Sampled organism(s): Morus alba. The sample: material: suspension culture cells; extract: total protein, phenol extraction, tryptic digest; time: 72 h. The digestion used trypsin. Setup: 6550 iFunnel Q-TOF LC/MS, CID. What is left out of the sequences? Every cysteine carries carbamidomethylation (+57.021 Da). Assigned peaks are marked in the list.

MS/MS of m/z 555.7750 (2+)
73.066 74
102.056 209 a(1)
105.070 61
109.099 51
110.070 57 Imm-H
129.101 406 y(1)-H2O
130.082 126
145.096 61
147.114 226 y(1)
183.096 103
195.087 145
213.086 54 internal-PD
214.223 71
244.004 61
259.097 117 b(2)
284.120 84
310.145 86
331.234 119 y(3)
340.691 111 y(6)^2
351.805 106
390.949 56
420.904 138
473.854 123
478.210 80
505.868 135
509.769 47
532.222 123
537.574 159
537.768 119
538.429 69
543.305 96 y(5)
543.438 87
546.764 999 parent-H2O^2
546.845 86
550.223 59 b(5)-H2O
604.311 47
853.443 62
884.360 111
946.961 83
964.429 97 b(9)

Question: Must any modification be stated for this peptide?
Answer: None to report.

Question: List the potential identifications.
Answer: EEATHPDALK
How sure: 0.99

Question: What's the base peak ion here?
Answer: m/z 546.764 is identified as parent-H2O^2, representing the whole peptide after loss of water.